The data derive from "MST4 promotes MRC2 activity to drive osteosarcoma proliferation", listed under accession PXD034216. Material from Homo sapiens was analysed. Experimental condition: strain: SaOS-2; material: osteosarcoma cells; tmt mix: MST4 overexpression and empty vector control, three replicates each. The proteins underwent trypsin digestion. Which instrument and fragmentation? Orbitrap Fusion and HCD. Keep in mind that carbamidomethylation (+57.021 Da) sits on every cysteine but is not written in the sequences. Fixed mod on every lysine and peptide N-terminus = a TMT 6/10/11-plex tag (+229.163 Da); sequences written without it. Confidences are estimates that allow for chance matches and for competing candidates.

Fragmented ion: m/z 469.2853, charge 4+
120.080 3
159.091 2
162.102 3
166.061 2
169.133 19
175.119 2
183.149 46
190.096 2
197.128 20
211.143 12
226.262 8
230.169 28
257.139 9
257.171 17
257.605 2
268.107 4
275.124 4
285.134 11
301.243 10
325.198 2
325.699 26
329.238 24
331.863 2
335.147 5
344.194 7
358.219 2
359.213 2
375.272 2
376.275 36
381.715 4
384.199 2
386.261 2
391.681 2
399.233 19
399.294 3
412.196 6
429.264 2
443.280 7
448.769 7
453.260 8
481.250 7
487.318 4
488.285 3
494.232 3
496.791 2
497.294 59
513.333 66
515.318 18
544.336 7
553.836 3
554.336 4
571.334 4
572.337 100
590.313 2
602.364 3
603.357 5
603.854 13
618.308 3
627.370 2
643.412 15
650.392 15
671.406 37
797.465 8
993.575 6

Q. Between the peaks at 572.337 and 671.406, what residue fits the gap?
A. Gap of 99.069 observed, consistent with residue mass 99.068 for valine (V).

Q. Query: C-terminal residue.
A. Residue: lysine (K).

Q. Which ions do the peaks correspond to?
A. 376.275 (y1), 513.333 (y2), 257.171 (y2^2), 650.392 (y3), 325.699 (y3^2), 797.465 (y4), 399.233 (y4^2), 448.769 (y5^2), 993.575 (y6), 497.294 (y6^2), 331.863 (y6^3), 553.836 (y7^2), 602.364 (y8^2), 329.238 (b1), 515.318 (b2), 572.337 (b3), 671.406 (b4), 301.243 (a1), 487.318 (a2), 643.412 (a4), 169.133 (int. VP-28), 183.149 (int. PI-28), 197.128 (int. VP), 211.143 (int. PI), 257.139 (int. FH-28), 275.124 (int. HH), 285.134 (int. FH), 344.194 (int. PVF), 554.336 (int. PIPVF), 120.080 (imm(F)), 159.091 (imm(W)), 230.169 (whole tag)

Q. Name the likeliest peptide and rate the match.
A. VWGVPIPVFHHK (prob. 99%)

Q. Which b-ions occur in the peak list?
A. b1, b2, b3 and b4.

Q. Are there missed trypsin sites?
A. Missed cleavages: none.